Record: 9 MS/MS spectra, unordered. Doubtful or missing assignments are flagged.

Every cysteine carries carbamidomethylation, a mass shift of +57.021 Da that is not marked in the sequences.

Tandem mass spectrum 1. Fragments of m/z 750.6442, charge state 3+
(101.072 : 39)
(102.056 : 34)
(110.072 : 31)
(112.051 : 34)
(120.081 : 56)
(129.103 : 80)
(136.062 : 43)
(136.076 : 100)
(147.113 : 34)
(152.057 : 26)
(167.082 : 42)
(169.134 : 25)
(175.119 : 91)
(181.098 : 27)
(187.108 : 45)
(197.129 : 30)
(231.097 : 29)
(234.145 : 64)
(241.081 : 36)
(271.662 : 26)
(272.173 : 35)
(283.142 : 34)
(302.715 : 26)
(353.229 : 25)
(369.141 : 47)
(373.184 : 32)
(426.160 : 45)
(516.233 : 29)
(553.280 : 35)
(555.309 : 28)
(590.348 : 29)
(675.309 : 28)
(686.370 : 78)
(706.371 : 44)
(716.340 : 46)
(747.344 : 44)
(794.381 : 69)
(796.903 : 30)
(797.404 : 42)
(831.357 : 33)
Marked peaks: none
Rank 1: unknown

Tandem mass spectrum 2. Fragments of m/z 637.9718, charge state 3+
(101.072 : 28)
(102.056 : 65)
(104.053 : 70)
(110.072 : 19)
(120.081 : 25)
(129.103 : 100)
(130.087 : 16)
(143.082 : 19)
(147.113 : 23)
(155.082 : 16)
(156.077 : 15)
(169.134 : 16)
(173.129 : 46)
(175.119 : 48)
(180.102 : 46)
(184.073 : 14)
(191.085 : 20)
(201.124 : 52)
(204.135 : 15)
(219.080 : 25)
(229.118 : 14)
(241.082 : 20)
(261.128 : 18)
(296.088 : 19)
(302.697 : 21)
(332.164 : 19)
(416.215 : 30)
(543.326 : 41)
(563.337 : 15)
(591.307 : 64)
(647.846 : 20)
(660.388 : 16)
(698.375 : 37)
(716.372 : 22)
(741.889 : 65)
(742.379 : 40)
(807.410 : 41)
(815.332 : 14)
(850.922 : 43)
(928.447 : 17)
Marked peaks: 175.119 (y1 +R); 201.124 (b2 +LS); 332.164 (b3 +M); 716.372 (y7-H3PO4); 416.215 (y8-H3PO4++); 928.447 (y9-H3PO4); 591.307 (y11-H3PO4++); 647.846 (y12-H3PO4++); 698.375 (y13-H3PO4++); 741.889 (y14-H3PO4++); 807.410 (y15-H3PO4++); 850.922 (y16-H3PO4++); 173.129 (a2); 191.085 (internal-SM-CO); 219.080 (internal-SM); 104.053 (immonium M); 742.379 (y14-H3PO4++ M+1)
Rank 1: LSMSTIPRPDSSAS[Phospho]LNR
Probability correct: 40%
Other contenders: LSMSTIPRPDSS[Phospho]ASLNR - 35%; LSMSTIPRPDS[Phospho]SASLNR - 25%
Localization is not certain.

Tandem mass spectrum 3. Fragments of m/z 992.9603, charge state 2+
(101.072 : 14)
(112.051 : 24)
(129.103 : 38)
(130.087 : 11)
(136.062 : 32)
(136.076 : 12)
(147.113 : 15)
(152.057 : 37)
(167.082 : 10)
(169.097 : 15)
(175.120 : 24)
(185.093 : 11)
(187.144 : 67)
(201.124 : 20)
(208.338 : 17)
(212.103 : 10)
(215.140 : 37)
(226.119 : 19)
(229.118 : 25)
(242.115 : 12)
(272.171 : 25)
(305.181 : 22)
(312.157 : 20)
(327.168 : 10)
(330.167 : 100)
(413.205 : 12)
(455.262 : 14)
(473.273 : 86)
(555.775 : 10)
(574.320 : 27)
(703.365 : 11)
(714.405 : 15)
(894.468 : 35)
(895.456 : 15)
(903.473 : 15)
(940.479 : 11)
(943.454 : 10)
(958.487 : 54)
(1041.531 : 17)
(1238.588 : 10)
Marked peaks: none
Rank 1: no confident match

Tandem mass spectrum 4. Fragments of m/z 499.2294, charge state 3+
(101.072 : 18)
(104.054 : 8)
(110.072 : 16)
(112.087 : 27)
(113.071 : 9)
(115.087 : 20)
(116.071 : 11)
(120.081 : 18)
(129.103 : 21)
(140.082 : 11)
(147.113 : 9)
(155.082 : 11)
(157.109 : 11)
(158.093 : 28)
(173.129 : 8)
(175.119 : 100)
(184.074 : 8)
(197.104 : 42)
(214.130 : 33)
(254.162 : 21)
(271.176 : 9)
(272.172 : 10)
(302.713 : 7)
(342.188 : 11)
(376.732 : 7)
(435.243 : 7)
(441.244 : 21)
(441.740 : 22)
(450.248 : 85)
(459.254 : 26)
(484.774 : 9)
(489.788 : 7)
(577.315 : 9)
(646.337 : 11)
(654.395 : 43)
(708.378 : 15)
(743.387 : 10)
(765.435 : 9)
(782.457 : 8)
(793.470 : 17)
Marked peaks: none
Rank 1: none found

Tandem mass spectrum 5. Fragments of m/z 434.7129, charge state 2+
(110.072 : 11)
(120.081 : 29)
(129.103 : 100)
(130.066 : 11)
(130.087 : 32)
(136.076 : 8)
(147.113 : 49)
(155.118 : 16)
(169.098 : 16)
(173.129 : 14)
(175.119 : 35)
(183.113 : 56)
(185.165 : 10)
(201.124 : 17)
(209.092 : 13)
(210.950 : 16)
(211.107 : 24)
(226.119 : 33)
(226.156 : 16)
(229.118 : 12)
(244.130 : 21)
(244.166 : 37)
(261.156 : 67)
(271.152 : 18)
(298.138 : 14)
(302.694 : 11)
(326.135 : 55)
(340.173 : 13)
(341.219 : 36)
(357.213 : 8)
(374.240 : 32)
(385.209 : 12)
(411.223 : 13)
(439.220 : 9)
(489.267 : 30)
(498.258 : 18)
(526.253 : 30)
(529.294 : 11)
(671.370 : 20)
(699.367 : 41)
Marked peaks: 147.113 (y1 +K); 261.156 (y2 +N); 374.240 (y3 +L); 489.267 (y4 +D); 129.103 (y1-H2O); 130.087 (y1-NH3); 244.130 (y2-NH3); 357.213 (y3-NH3); 671.370 (y6-H3PO4); 169.098 (b2-H3PO4)
Rank 1: VS[Phospho]LDLNK
Probability correct: 99%
Calculated monoisotopic mass: 867.4103 Da
Explained intensity: 37%
Bonds covered: 4 of 6

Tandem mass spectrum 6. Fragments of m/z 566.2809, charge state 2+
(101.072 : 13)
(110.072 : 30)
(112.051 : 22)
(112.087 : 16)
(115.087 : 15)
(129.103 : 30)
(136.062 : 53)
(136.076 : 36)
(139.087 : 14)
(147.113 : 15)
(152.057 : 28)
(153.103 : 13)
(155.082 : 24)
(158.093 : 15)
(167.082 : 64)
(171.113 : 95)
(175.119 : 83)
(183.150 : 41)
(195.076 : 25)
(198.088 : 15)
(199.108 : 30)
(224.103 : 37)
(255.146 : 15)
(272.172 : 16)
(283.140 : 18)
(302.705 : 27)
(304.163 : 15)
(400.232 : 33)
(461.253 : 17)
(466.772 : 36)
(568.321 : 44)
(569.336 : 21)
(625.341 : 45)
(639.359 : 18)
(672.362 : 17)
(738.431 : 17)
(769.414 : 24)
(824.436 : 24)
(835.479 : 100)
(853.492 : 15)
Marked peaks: 175.119 (y1 +R); 400.232 (y3 +PQ); 199.108 (b2 +TP); 158.093 (y1-NH3); 568.321 (y5-H3PO4); 625.341 (y6-H3PO4); 738.431 (y7-H3PO4); 835.479 (y8-H3PO4); 466.772 (y9-H3PO4++); 171.113 (a2); 101.072 (immonium Q); 112.087 (immonium R-NH3)
Rank 1: TPPIGVS[Phospho]PQR
Probability correct: 99%
Calculated monoisotopic mass: 1130.5485 Da
Explained intensity: 43%
Bonds covered: 3 of 9

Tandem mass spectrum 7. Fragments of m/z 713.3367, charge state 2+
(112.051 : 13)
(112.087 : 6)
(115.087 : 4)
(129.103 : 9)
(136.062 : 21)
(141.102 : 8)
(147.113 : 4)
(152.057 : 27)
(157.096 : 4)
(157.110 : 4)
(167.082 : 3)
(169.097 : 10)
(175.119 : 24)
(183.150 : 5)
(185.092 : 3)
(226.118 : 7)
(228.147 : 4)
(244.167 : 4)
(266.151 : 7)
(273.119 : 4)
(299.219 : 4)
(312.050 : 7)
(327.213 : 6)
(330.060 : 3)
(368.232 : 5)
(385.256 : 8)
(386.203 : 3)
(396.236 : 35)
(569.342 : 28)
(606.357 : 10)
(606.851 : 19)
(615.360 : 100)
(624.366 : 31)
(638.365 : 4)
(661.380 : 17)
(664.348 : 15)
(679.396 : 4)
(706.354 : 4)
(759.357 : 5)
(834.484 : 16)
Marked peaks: 175.119 (y1 +R); 385.256 (y3 +PL); 569.342 (y5 +PS); 228.147 (b2 +RA); 327.213 (b3 +V); 157.110 (y1-H2O); 368.232 (y3-NH3); 638.365 (y6-H3PO4); 834.484 (y8-H3PO4); 396.236 (b4-H3PO4); 759.357 (b7-H3PO4); 299.219 (a3); 664.348 (prec-H3PO4++); 112.087 (immonium R-NH3)
Rank 1: RAVS[Phospho]PVS[Phospho]PSPLR
Probability correct: 90%
Other contenders: RAVS[Phospho]PVSPS[Phospho]PLR - 5%
Localization is not certain.
Calculated monoisotopic mass: 1424.6578 Da
Explained intensity: 33%
Bonds covered: 5 of 11

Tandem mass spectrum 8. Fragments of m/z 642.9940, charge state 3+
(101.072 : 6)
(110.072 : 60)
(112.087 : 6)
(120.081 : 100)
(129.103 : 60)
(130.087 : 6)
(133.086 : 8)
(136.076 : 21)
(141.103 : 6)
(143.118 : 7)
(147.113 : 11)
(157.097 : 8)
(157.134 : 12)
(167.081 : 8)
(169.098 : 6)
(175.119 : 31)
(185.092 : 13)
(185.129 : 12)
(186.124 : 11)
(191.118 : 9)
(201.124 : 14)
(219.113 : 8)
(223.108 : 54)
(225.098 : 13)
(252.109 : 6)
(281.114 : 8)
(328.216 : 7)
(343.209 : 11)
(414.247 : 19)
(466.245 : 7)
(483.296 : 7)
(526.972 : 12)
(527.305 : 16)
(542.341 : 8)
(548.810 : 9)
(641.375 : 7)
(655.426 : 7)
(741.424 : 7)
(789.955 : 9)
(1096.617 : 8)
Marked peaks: 175.119 (y1 +R); 343.209 (y3 +PA); 414.247 (y4 +A); 542.341 (y5 +K); 655.426 (y6 +L); 328.216 (y6++); 1096.617 (y10-H3PO4); 548.810 (y10-H3PO4++); 741.424 (y14-H3PO4++); 789.955 (y15-H3PO4++); 223.108 (a2); 483.296 (internal-PSLGK); 112.087 (immonium R-NH3); 136.076 (immonium Y)
Rank 1: SYPSLGKS[Phospho]KEDLKAPAR
Probability correct: 98%
Calculated monoisotopic mass: 1925.9612 Da
Explained intensity: 32%
Bonds covered: 5 of 16

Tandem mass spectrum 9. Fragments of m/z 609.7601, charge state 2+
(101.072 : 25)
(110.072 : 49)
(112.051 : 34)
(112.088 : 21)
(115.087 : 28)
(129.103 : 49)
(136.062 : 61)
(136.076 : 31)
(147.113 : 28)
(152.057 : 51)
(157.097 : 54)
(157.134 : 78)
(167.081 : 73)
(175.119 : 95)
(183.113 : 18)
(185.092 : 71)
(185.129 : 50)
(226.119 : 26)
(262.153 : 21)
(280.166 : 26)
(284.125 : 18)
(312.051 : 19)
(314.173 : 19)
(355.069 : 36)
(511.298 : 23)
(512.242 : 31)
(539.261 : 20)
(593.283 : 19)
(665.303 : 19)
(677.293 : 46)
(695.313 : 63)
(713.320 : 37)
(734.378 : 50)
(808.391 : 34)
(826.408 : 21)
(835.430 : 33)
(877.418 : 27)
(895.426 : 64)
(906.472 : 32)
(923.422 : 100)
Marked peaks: 175.119 (y1 +R); 262.153 (y2 +S); 539.261 (y4 +YN); 713.320 (y6 +SS); 826.408 (y7 +L); 226.119 (b3 +GAP); 695.313 (y6-H2O); 808.391 (y7-H2O); 895.426 (y8-H3PO4); 101.072 (a2); 112.088 (immonium R-NH3); 136.076 (immonium Y)
Rank 1: GAPS[Phospho]LSSYNSR
Probability correct: 70%
Other contenders: GAPSLS[Phospho]SYNSR - 20%; GAPSLSS[Phospho]YNSR - 10%
Localization is not certain.

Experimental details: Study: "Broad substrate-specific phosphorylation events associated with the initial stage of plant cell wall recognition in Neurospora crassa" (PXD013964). Organism of origin: Neurospora crassa. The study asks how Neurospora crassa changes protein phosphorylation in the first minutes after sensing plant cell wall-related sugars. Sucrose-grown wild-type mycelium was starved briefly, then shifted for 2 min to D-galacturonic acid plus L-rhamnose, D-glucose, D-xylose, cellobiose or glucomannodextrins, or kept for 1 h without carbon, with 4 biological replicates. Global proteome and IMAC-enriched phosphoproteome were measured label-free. The data come from Q Exactive.